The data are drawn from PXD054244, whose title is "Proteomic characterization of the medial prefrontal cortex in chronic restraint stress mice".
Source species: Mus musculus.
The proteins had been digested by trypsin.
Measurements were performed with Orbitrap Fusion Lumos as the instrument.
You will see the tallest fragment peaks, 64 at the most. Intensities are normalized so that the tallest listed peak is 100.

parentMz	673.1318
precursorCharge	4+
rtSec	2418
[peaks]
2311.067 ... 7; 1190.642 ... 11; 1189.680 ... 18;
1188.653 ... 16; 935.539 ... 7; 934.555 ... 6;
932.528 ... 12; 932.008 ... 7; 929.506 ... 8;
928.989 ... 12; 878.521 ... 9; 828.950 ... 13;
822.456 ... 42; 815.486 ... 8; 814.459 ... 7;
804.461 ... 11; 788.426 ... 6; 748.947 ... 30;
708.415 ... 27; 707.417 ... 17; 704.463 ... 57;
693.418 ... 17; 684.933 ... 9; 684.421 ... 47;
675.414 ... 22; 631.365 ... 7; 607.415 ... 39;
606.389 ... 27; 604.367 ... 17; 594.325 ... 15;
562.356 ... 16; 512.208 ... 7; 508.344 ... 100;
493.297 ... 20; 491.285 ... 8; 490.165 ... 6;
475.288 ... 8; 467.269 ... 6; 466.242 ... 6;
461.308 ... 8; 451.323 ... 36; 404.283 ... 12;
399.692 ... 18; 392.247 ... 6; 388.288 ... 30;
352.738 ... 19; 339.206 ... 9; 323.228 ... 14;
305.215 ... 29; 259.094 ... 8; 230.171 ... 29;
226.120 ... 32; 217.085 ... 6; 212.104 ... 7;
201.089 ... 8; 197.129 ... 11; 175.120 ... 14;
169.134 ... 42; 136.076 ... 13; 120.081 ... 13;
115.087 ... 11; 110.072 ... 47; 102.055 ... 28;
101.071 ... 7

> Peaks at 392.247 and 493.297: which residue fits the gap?
The gap amounts to 101.050; the matching residue is threonine (T) at residue mass 101.048.

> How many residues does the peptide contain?
16 amino acid residues.

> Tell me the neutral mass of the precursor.
Computed: 2688.498 Da. Method: (m/z − 1.00728) × 4.

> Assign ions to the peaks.
Imm-E at 102.055, PV-28 internal at 169.134, PV internal at 197.129, AE internal at 201.089, SE internal at 217.085, EE internal at 259.094, intact tag at 305.215, y4^2+ at 352.738, b1 at 392.247, y1 at 451.323, b2-18 at 475.288, EC(cam)AE internal at 490.165, b2 at 493.297, y2 at 508.344, K(tmtpro)E internal at 562.356, b3 at 606.389, y3 at 607.415, b7-18^2+ at 675.414, b7^2+ at 684.421, b4 at 693.418, y4 at 704.463, b8^2+ at 748.947, y5-18 at 815.486, b5 at 822.456, b9^2+ at 828.950, b11^2+ at 928.989, b6 at 935.539

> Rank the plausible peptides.
#1 (tmtpro)-STISEIK(tmtpro)EC(cam)AEEPVGK(tmtpro)	99%

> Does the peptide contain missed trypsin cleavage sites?
1 altogether: after K7.

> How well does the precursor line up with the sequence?
theoretical_mz=673.1279; error=+5.8 ppm.

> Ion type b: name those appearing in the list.
b1, b2, b3, b4, b5, b6, b7, b8, b9 and b11.